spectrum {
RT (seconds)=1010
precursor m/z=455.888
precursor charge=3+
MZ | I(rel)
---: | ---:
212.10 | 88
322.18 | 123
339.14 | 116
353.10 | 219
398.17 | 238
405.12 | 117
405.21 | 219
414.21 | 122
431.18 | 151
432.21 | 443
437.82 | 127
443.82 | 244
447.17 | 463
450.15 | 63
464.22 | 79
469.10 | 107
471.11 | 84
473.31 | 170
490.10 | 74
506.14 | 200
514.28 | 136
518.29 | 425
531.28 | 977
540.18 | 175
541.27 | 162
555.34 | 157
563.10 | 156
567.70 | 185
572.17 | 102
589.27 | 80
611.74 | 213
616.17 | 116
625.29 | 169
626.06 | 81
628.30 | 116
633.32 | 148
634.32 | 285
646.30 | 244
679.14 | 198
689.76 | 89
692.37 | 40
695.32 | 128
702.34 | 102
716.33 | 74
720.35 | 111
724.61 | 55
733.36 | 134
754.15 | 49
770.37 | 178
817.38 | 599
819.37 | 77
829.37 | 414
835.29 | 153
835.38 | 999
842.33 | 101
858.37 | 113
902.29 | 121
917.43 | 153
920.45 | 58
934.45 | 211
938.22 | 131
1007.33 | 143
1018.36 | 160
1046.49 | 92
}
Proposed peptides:
- KFELDSDVEQR (confidence 0.99)
Mods: none
Elemental formula: C58H92N16O22
Bond coverage: 6 of 10
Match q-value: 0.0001
Protein match: Mitochondrial import inner membrane translocase subunit TIM54 (PDIGIT_LOCUS1197, A0A9W4XDX6)
Location: 408-418
Species: Periconia digitata
Explained peaks: 405.21 b3 | 414.21 y3-H2O | 432.21 y3 | 518.29 b4 | 531.28 y4 | 628.30 y5-H2O | 633.32 b5 | 646.30 y5 | 702.34 b6-H2O | 716.33 y6-NH3 | 720.35 b6 | 817.38 b7-H2O | 835.38 b7 | 917.43 b8-NH3 | 934.45 b8

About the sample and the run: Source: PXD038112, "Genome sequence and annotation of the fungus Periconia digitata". Taxon: Periconia digitata. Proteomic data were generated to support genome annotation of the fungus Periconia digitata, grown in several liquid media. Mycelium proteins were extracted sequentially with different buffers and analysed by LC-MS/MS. Mycelium ground in liquid nitrogen, sequential Tris/NaCl/urea/guanidine extraction, reduction, alkylation, trypsin digestion, C18 cleanup; nanoUHPLC timsTOF Pro PASEF DDA, Aurora C18 column, 57 min gradient. Conditions of this sample: strain: Y3 (CNCM I-4278); material: mycelium. Digestion: trypsin. Instrument | timsTOF Pro.